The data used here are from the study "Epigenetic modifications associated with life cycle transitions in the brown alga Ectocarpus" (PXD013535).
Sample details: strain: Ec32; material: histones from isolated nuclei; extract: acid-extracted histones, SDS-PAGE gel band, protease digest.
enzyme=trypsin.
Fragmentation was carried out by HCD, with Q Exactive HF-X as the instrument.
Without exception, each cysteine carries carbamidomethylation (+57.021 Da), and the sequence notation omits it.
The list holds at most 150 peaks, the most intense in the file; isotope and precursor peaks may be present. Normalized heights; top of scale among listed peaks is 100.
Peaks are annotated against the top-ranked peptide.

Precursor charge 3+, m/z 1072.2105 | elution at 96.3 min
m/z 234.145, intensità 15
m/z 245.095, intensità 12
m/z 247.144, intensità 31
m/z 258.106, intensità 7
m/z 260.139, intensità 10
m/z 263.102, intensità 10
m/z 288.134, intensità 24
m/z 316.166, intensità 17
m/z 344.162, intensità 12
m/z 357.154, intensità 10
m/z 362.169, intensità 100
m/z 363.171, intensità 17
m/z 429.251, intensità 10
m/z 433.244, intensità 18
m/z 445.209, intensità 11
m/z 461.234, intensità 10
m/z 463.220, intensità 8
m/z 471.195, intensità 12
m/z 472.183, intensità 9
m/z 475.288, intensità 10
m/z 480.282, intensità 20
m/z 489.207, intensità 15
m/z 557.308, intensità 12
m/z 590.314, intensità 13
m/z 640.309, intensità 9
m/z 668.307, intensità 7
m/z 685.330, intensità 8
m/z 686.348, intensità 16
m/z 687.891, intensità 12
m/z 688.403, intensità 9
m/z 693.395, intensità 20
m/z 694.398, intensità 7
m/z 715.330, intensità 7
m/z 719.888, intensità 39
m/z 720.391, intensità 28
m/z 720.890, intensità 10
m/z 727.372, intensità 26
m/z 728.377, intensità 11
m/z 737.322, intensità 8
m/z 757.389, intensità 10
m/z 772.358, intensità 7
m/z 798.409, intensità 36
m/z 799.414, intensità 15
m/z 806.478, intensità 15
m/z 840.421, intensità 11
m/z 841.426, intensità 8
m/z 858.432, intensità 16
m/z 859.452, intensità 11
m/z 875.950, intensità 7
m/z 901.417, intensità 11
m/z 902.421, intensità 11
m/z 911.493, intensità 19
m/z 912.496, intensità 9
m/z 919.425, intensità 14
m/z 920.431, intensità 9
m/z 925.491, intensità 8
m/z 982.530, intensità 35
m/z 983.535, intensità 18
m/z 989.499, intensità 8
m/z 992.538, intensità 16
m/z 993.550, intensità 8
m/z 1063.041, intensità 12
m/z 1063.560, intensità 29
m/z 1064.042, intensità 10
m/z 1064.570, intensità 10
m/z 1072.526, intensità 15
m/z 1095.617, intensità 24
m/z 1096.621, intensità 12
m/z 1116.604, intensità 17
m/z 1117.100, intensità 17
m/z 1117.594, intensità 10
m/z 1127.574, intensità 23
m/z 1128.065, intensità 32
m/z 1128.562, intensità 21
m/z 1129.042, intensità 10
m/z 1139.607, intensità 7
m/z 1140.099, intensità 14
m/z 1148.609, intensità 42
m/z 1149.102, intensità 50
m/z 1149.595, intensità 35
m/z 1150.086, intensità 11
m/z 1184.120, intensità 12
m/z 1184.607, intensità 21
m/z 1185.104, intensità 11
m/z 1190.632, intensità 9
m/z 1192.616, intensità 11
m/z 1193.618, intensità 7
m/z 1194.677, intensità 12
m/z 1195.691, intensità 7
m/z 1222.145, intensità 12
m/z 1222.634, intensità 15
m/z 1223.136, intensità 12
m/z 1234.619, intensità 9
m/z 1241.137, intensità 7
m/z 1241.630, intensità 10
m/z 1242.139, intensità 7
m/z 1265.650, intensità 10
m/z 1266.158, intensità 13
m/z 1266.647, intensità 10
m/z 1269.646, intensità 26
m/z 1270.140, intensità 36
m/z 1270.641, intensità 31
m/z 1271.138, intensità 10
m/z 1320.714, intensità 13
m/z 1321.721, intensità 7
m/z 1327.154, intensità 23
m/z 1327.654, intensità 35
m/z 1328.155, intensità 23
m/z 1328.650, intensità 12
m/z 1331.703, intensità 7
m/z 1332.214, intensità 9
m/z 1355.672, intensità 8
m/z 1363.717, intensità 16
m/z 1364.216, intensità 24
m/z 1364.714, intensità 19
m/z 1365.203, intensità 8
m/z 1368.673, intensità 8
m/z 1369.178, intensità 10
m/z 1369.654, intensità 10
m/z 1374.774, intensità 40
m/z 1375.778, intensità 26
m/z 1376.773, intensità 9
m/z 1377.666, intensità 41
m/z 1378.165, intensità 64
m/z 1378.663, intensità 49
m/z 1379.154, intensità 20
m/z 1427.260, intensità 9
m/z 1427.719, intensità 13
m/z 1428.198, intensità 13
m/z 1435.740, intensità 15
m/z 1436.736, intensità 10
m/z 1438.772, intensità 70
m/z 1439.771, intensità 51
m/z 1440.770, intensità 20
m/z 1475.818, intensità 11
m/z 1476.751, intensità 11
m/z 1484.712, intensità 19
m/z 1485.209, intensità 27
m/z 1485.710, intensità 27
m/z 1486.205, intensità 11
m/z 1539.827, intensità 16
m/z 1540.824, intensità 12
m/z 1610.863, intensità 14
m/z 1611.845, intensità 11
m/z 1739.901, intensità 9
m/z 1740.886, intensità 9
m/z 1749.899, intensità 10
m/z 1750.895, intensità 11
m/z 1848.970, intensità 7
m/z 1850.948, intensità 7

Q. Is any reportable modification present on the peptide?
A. Affirmative: oxidation on M18.

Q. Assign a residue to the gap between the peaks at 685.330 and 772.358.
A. Gap 87.028: serine (S), residue mass 87.032.

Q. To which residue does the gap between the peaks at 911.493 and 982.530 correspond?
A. The observed gap, 71.037, agrees with the residue mass of alanine (A), 71.037.

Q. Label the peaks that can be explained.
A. 1438.772 = y13; 1439.771 = y13 13C; 1149.102 = y21++ 13C; 1148.609 = y21++; 1374.774 = y13-CH4SO; 719.888 = y13++; 798.409 = y7; 1149.595 = y21++ 13C2; 982.530 = y9; 720.391 = y13++ 13C; 1375.778 = y13-CH4SO 13C; 727.372 = y6; 288.134 = b2; 1364.216 = y25++ 13C; 1095.617 = y10; 1440.770 = y13 13C2; 911.493 = y8; 1364.714 = y25++ 13C2; 983.535 = y9 13C; 1116.604 = y21-CH4SO++; 1117.100 = y21-CH4SO++ 13C; 316.166 = internal PFA; 686.348 = internal PFALQE; 1363.717 = y25++; 1539.827 = y14; 799.414 = y7 13C; 489.207 = b4; 919.425 = b8; 1140.099 = y21-NH3++; 1610.863 = y15; 590.314 = y5; 1266.158 = y23++ 13C; 687.891 = y13-CH4SO++; 557.308 = internal PFALQ; 1540.824 = y14 13C; 1194.677 = y11; 471.195 = b4-H2O; 1096.621 = y10 13C; 344.162 = internal PM[+15.9949]V; 1222.145 = y22++; 902.421 = b8-H2O 13C; 1475.818 = y14-CH4SO; 445.209 = internal TPM[+15.9949]V; 901.417 = b8-H2O; 728.377 = y6 13C; 720.890 = y13++ 13C2; 1117.594 = y21-CH4SO++ 13C2; 260.139 = a2; 357.154 = b3-H2O; 429.251 = internal PFAL; 475.288 = y4; 1265.650 = y23++; 1376.773 = y13-CH4SO 13C2; 912.496 = y8 13C; 920.431 = b8 13C; 472.183 = b4-NH3; 1739.901 = y16; 685.330 = b6; 668.307 = b6-NH3; 1139.607 = y21-H2O++; 1850.948 = y17-NH3; 772.358 = b7

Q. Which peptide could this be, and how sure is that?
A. {"WTSNPVSFPFALQEATPM[+15.9949]VIAIAHDINTK": 0.99}
Likely co-fragmented peptide: VFDVTDGNIEFEVNTVDKEAGEIGGVFVSK (3+), giving 234.145 = y2; 247.144 = b2; 362.169 = b3; 480.282 = y4; 693.395 = y7; 806.478 = y8; 992.538 = y10; 1192.616 = y12; 1320.714 = y13; 1435.740 = y14; 1749.899 = y17; 1848.970 = y18